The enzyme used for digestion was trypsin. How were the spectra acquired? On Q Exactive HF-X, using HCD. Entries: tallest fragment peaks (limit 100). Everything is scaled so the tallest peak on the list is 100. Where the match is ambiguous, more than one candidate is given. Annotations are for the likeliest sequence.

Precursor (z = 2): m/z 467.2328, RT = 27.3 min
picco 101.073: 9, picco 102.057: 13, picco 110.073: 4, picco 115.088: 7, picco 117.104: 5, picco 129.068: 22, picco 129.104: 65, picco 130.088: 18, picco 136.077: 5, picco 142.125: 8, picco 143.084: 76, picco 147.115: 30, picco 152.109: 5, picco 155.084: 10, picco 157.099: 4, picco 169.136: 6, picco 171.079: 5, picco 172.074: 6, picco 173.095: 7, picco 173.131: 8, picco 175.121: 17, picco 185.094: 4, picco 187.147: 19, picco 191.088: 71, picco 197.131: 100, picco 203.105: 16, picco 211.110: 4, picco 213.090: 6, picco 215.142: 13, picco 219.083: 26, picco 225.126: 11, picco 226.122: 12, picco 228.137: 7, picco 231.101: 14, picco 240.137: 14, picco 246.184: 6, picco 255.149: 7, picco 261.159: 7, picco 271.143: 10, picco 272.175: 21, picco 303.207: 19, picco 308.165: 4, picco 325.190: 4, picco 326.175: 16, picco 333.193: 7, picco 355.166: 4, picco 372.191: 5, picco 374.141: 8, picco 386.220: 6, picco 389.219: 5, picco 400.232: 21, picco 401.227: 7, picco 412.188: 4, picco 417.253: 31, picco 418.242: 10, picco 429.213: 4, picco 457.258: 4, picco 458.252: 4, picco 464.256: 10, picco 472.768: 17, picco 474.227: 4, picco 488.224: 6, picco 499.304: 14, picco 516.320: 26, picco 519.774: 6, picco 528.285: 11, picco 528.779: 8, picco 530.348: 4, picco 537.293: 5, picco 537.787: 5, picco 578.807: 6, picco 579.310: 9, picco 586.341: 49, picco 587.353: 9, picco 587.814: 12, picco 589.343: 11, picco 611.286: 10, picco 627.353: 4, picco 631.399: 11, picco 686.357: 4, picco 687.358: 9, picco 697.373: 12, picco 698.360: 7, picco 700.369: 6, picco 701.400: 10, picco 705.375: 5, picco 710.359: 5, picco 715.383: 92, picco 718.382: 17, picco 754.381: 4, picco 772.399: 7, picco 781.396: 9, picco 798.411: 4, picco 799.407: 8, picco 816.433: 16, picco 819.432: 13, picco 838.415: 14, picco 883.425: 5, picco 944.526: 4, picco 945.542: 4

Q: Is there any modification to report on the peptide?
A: No reportable modification.

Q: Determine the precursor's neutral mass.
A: Taking the proton mass 1.00728 off the m/z and then multiplying by 2 gives 932.451 Da.

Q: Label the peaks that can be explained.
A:
175.12: y1+ +R
272.18: y2+ +P
400.23: y3+ +Q
499.30: y4+ +V
586.34: y5+ +S
715.38: y6+ +E
219.08: b2+ +SM
255.15: y2-NH3+
697.37: y6-H2O+
698.36: y6-NH3+
191.09: a2+
325.19: int VQP
101.07: immonium Q
102.06: immonium E

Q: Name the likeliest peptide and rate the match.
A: SMESVQPR, probability 99%
Probable second peptide in the scan: LTESIQNK [z=2] - y1+ 147.12, b2+ 215.14, y2+ 261.16, y3+ 389.22, y5+ 589.34, y6+ 718.38, y7+ 819.43